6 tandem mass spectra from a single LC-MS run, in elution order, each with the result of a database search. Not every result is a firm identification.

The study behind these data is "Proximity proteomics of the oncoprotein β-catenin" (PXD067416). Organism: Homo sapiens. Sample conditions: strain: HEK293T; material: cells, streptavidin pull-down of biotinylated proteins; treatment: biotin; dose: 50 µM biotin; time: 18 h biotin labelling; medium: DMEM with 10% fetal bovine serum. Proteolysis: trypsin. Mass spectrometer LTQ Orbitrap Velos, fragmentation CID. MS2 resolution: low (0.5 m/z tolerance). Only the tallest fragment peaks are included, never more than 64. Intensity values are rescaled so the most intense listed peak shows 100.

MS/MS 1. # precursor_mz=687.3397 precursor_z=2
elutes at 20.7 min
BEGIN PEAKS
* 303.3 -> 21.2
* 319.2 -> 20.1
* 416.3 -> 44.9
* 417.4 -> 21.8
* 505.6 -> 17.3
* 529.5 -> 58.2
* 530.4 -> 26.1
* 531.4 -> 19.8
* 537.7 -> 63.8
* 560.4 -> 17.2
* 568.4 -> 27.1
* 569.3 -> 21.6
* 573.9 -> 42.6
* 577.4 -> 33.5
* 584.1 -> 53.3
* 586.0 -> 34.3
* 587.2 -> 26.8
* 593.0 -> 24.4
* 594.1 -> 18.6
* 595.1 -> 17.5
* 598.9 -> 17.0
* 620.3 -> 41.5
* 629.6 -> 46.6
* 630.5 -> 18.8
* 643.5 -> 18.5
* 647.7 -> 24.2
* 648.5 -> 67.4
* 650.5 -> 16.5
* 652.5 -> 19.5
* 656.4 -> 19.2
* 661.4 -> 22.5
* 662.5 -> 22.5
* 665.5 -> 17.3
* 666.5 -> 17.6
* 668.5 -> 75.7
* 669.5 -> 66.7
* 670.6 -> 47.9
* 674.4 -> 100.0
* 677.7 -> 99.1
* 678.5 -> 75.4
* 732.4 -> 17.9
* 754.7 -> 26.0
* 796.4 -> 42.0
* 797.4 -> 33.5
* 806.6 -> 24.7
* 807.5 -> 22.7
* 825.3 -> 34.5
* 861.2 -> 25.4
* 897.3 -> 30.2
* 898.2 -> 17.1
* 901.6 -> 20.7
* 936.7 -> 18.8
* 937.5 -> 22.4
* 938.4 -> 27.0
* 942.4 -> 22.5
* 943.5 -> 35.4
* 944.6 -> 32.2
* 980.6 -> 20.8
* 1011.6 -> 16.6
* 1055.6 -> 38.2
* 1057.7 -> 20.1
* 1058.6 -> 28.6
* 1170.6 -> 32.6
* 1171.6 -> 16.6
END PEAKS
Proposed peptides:
#1 DSINFLDHIN[Deamidated]GK (90%)
Calculated mass: 1372.6623 Da
Annotated peaks: 319.2 [y(3)] | 560.4 [b(5)-17] | 569.3 [y(5)] | 586.0 [b(10)^2] | 797.4 [y(7)] | 942.4 [b(8)] | 1055.6 [b(9)] | 1058.6 [y(9)] | 1170.6 [b(10)] | 1171.6 [y(10)]

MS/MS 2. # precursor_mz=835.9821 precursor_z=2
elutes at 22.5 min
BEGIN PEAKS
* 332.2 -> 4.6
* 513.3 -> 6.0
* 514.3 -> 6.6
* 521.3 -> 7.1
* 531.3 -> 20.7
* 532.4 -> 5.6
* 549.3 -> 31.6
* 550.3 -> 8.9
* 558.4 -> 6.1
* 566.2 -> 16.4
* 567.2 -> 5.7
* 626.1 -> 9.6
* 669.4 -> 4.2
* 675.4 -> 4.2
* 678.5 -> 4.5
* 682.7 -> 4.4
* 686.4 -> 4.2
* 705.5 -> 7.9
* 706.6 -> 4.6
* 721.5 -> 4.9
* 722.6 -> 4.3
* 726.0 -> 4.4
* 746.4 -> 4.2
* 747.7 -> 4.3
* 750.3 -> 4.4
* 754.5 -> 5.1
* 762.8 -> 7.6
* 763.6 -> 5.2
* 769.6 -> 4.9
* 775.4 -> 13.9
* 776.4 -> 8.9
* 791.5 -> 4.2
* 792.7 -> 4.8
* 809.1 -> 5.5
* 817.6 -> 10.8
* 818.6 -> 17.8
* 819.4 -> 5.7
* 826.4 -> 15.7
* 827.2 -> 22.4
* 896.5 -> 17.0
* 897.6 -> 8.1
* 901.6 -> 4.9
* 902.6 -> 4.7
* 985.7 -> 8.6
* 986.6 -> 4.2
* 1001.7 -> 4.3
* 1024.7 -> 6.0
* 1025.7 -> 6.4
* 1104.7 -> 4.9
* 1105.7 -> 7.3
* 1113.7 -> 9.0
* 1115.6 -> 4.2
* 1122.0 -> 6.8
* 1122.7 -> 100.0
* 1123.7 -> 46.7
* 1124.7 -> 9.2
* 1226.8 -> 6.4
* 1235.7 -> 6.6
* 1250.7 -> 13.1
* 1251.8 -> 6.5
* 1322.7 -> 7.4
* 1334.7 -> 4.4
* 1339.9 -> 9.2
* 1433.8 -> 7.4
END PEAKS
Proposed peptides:
#1 KGYSLPEPIQLLNAK (99%)
Calculated mass: 1669.9403 Da
Annotated peaks: 521.3 [a(5)] | 531.3 [b(5)-18] | 549.3 [b(5)] | 550.3 [b(5) 13C] | 558.4 [y(5)] | 669.4 [y(6)-17] | 686.4 [y(6)] | 775.4 [b(7)] | 776.4 [b(7) 13C] | 827.2 [p-18^2] | 896.5 [y(8)] | 897.6 [y(8) 13C] | 985.7 [b(9)] | 986.6 [b(9) 13C] | 1025.7 [y(9)] | 1104.7 [y(10)-18] | 1105.7 [y(10)-17] | 1113.7 [b(10)] | 1122.7 [y(10)] | 1123.7 [y(10) 13C] | 1226.8 [b(11)] | 1235.7 [y(11)] | 1339.9 [b(12)]

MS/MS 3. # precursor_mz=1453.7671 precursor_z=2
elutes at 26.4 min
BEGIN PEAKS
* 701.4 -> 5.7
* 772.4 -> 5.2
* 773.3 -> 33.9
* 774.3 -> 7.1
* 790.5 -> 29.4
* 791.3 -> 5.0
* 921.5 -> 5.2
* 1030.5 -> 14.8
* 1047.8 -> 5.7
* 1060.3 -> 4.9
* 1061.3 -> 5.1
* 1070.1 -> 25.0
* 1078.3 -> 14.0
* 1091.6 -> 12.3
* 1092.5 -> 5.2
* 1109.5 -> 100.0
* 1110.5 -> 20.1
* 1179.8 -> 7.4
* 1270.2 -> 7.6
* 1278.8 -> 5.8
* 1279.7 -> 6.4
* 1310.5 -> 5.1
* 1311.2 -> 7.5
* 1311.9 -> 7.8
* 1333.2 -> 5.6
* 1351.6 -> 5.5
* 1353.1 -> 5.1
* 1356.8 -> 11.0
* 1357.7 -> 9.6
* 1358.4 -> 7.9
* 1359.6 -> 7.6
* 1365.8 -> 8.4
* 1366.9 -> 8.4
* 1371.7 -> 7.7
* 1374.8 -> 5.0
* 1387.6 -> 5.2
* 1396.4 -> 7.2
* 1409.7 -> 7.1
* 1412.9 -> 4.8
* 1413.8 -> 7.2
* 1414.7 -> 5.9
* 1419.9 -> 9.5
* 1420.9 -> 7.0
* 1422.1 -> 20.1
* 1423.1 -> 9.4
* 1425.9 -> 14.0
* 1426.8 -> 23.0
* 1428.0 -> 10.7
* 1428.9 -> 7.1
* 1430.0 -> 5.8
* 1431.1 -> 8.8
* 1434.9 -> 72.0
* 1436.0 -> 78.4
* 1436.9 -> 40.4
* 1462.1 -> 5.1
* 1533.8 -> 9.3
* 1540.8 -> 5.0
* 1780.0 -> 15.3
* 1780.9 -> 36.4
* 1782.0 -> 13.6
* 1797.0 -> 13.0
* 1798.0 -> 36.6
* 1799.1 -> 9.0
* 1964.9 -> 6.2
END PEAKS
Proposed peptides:
#1 QILGQLDGGSVAVLPVIDSTNQYLLDR with a sodium ion in place of a proton (+21.982 Da) (unlocalised) (40%)
#2 another sequence or form (60%)
Annotated peaks: 772.4 [b(7)-18] | 773.3 [b(7)-17] | 774.3 [b(7)-17 13C] | 790.5 [b(7)] | 791.3 [b(7) 13C] | 921.5 [y(7)] | 1030.5 [y(19)^2] | 1091.6 [y(9)-18] | 1109.5 [y(9)] | 1110.5 [y(9) 13C] | 1333.2 [y(25)^2] | 1356.8 [b(14)-17] | 1357.7 [b(14)-17 13C] | 1533.8 [y(13)] | 1780.0 [b(18)-18] | 1780.9 [b(18)-17] | 1782.0 [b(18)-17 13C] | 1798.0 [b(18)] | 1799.1 [b(18) 13C]

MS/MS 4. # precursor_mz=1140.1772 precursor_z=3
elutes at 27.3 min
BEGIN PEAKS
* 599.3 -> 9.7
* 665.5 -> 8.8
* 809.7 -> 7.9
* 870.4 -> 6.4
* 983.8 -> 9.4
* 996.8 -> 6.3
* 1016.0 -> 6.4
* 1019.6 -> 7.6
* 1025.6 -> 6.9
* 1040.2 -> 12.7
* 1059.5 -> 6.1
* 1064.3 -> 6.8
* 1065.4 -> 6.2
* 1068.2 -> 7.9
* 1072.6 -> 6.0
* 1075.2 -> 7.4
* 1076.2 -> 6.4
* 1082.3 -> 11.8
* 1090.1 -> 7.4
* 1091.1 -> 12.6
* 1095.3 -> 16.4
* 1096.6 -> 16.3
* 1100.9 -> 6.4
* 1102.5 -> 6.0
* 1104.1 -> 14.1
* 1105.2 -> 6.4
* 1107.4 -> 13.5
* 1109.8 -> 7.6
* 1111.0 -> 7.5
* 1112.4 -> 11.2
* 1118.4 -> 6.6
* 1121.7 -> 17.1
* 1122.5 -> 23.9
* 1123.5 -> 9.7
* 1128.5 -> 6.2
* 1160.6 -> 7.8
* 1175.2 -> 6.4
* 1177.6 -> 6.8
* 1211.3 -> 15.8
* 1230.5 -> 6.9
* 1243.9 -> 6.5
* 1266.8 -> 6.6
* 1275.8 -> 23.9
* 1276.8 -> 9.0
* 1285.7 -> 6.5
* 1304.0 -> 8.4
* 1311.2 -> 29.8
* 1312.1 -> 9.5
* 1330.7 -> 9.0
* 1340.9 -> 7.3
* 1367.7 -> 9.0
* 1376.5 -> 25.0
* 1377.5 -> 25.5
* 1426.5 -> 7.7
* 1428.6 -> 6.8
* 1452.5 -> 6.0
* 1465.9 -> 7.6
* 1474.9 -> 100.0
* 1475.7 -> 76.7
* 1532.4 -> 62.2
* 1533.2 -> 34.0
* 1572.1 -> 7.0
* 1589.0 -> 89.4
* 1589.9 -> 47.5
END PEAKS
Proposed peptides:
#1 LQIDPVMAETLQMSQDYYDMESMVHADTR isolated at M+1 (45%)
#2 LQ[Deamidated]IDPVMAETLQMSQDYYDMESMVHADTR (25%)
#3 another sequence or form (30%)
Annotated peaks (top candidate): 599.3 [y(5)] | 983.8 [y(25)^3] | 1040.2 [y(17)^2] | 1064.3 [b(18)^2] | 1104.1 [y(18)^2] | 1112.4 [b(19)-18^2] | 1121.7 [b(19)^2] | 1160.6 [y(19)^2] | 1211.3 [y(20)^2] | 1275.8 [y(21)^2] | 1311.2 [y(22)^2] | 1367.7 [y(23)-18^2] | 1376.5 [y(23)^2] | 1474.9 [y(25)^2] | 1532.4 [y(26)^2] | 1589.0 [y(27)^2]

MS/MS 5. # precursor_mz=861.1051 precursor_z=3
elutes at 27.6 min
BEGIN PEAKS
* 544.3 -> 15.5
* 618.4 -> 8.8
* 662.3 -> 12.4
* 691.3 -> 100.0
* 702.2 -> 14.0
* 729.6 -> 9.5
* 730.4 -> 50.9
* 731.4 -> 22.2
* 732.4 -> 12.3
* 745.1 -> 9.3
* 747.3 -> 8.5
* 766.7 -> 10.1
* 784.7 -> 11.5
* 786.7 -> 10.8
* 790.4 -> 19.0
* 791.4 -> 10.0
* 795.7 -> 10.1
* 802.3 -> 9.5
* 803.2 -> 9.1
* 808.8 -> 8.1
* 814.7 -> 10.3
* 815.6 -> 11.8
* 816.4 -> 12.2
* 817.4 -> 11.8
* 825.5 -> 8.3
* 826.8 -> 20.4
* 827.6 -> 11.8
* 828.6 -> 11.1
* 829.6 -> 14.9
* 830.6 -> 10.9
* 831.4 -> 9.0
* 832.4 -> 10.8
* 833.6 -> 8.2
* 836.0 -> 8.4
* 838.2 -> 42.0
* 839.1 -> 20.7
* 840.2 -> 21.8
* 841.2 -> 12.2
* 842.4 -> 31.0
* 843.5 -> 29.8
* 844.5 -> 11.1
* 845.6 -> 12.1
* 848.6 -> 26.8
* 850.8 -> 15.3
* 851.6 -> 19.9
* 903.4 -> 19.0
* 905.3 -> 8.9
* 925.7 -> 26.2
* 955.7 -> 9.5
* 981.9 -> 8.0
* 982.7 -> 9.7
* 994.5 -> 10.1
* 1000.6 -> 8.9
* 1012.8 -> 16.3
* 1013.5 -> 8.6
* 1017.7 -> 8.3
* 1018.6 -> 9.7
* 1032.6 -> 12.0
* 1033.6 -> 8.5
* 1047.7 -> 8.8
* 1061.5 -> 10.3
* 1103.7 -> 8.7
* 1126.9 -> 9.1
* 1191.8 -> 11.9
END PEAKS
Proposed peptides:
#1 NDFQLIGIQDGYLSLLQDSGEVR isolated at M+1 (75%)
#2 another sequence or form (25%)
Annotated peaks: 618.4 [b(5)] | 662.3 [y(6)] | 730.4 [b(13)-18^2] | 790.4 [y(7)] | 791.4 [y(7) 13C] | 903.4 [y(8)] | 925.7 [y(17)^2] | 981.9 [y(18)^2] | 1017.7 [b(18)^2] | 1103.7 [y(10)]

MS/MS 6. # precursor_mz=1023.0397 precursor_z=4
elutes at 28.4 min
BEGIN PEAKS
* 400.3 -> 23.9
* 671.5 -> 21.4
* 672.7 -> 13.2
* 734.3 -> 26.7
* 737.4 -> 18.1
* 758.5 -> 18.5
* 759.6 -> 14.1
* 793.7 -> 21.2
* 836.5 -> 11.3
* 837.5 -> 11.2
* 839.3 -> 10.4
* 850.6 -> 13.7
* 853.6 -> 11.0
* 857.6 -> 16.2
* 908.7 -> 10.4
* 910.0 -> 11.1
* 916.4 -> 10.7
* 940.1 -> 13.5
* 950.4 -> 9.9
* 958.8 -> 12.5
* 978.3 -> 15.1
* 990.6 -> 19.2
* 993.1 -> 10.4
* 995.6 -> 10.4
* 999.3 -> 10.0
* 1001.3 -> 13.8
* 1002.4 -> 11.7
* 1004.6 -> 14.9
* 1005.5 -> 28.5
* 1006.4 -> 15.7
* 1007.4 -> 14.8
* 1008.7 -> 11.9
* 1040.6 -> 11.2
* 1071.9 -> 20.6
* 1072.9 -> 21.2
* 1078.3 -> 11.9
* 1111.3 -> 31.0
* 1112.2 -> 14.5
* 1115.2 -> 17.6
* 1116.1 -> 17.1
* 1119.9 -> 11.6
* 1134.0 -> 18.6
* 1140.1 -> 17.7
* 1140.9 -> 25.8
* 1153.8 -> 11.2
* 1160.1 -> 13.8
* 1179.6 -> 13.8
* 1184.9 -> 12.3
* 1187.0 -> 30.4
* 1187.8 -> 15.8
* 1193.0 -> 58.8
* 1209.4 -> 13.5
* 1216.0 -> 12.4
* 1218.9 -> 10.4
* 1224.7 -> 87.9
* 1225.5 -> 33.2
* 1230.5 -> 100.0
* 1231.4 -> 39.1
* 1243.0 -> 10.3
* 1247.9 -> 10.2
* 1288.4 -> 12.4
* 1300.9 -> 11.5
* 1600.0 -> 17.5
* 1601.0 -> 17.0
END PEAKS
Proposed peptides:
#1 RHEGLPGLAVQWGAIGDVGILVETMSTNDTIVSGTLPQR isolated at M+1 (70%)
#2 RHEGLPGLAVQWGAIGDVGILVETMSTN[Deamidated]DTIVSGTLPQR (5%)
#3 another sequence or form (25%)
Annotated peaks (top candidate): 400.3 [y(3)] | 671.5 [y(6)] | 758.5 [y(7)] | 793.7 [b(15)^2] | 857.6 [y(8)] | 1040.6 [b(30)^3] | 1078.3 [b(31)^3] | 1111.3 [b(32)^3 or b(22)-18^2] | 1184.9 [b(23)^2] | 1187.0 [y(11)] | 1187.8 [y(11) 13C] | 1193.0 [b(35)^3] | 1230.5 [b(36)^3] | 1300.9 [b(25)^2 or y(12)]